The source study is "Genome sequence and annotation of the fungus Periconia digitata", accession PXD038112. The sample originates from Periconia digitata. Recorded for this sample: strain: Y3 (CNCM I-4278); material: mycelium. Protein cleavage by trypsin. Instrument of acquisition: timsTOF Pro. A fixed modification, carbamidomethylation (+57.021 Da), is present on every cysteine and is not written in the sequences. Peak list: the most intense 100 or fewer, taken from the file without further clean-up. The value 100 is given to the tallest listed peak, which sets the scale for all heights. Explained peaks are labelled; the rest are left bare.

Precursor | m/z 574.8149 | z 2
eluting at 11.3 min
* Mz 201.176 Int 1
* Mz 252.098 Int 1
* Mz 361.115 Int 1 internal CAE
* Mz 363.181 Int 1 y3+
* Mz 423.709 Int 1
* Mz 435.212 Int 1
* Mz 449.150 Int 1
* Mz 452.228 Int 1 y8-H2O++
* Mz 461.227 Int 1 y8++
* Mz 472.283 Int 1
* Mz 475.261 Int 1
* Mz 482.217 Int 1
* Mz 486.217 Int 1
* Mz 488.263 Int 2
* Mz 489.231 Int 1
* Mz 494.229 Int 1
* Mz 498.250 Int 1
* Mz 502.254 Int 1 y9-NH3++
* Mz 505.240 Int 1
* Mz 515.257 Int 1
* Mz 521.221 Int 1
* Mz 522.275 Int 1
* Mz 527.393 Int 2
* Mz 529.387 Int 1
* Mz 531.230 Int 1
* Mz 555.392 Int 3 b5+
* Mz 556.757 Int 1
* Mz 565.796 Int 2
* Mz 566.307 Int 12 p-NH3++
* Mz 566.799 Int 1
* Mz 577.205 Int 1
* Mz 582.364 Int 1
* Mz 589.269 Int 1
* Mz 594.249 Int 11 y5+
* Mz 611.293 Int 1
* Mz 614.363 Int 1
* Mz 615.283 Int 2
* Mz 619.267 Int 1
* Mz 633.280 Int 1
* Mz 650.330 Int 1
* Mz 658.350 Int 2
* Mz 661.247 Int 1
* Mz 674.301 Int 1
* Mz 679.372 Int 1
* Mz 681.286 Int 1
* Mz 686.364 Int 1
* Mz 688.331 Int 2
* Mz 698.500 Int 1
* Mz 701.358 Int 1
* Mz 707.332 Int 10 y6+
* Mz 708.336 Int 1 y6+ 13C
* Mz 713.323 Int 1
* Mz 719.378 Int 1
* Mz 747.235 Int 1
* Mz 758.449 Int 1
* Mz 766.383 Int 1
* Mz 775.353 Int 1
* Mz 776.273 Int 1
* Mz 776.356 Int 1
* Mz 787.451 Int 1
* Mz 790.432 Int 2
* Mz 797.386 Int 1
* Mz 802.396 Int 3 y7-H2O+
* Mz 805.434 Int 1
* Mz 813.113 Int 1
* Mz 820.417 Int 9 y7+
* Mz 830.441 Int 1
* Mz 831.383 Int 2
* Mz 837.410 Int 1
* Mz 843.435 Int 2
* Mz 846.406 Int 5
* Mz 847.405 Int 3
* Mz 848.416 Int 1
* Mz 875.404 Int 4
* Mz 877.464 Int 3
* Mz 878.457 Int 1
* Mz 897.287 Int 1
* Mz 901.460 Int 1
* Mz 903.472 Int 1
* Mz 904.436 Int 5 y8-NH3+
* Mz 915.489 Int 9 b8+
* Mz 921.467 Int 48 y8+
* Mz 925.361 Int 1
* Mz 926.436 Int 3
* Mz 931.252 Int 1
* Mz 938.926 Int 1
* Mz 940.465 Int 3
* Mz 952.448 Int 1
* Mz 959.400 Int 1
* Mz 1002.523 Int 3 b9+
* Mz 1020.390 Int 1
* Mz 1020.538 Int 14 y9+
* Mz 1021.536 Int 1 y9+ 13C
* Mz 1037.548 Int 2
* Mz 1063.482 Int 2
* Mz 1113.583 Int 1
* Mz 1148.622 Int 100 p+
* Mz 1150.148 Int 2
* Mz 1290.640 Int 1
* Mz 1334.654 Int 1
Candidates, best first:
* KVTLICAESK - 99%
Modified residues: only the fixed ones
Calculated monoisotopic mass: 1147.6271 Da
Error: -10.3 ppm
Intensity explained: 69%
Bonds covered: 8 of 9
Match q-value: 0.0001
Organism: Periconia digitata
Termini: one end was not made by the enzyme
Stretches of unproven order: C6-A7